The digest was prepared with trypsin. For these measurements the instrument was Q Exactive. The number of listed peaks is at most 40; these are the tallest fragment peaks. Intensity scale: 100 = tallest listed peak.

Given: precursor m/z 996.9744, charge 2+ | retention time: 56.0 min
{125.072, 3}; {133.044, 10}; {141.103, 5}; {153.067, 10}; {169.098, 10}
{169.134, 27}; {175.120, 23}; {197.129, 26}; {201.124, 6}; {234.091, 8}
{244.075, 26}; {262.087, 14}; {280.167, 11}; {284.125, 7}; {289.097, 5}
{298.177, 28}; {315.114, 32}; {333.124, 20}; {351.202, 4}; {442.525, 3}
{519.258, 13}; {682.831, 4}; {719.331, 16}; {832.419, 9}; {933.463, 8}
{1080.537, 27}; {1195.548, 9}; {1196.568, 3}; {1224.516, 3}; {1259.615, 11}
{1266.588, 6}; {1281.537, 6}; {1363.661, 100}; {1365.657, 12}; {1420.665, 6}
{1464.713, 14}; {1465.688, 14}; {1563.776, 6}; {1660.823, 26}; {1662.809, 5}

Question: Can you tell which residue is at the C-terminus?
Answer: Arginine, symbol R.

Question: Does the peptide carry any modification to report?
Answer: Yes, modified as follows: carbamidomethylation on C1.

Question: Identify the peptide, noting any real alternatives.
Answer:
1. C[Carbamidomethyl]TAPVTPADFTLAETQDR | 0.99

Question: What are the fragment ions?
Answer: {"a(1)": 133.044, "internal AP-CO": 141.103, "internal AP": 169.098, "internal PV-CO": 169.134, "y(1)": 175.120, "internal PV": 197.129, "internal VT": 201.124, "a(2)": 234.091, "b(2)-H2O": 244.075, "b(2)": 262.087, "internal PVT-H2O": 280.167, "internal PAD": 284.125, "internal PVT": 298.177, "b(3)-H2O": 315.114, "b(3)": 333.124, "y(4)": 519.258, "y(6)": 719.331, "y(7)": 832.419, "y(8)": 933.463, "y(9)": 1080.537, "y(10)": 1195.548, "y(11)": 1266.588, "y(12)": 1363.661, "y(13)": 1464.713, "y(14)": 1563.776, "y(15)": 1660.823}

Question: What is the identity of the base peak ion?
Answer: m/z 1363.661 corresponds to y(12), i.e. the last 12 residues (PADFTLAETQDR), charge 1+.

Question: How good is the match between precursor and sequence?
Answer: The deviation from the calculated m/z of 996.9702 is +4.2 ppm.

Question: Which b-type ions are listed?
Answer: b2 and b3.